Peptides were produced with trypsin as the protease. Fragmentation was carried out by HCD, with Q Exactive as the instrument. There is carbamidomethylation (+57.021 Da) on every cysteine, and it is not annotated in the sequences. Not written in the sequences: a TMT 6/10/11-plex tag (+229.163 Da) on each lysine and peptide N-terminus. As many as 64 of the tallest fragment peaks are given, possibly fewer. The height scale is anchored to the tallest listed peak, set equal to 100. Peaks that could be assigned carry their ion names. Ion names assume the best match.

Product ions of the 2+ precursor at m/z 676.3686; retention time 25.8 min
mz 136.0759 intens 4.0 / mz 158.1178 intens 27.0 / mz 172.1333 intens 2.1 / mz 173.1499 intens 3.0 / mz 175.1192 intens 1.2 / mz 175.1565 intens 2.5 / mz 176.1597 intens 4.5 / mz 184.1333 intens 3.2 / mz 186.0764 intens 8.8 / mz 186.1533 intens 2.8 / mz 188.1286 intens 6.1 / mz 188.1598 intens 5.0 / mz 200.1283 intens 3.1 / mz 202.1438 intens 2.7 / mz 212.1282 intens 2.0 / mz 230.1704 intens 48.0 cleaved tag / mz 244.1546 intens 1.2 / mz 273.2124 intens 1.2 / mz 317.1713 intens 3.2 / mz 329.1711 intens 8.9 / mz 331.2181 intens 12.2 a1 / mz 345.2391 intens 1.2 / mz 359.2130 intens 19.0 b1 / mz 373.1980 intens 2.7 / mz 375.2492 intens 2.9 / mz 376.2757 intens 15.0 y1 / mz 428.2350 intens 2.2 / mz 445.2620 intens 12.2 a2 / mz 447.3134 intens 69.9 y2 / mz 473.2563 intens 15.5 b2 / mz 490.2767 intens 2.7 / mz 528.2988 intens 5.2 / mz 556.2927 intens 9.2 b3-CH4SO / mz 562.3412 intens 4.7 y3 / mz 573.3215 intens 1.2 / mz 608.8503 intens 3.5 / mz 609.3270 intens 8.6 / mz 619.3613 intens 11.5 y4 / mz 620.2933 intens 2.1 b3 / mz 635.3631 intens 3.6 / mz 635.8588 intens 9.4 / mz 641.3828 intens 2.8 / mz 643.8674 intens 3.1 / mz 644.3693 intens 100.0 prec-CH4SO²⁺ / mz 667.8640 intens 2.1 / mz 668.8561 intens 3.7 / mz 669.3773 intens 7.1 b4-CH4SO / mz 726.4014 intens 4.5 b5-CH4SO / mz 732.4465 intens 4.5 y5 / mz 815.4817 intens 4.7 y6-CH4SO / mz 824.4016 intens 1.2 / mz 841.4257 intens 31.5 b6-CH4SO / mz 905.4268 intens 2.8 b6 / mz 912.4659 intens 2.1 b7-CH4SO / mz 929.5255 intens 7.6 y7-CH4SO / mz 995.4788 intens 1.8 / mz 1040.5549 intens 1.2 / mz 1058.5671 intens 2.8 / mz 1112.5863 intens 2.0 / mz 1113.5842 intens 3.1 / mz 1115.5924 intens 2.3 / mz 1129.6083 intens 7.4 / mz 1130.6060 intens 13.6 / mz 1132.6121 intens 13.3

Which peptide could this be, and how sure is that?
ENM[+15.9949]LGDAK (prob. 99%)

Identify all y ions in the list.
y1, y2, y3, y4 and y5.

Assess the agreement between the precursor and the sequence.
That is an error of +0.6 ppm, since the calculated m/z is 676.3682.

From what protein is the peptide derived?
Protein kinase C theta type (Prkcq, Q02111), residues 528 to 535.

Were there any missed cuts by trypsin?
No.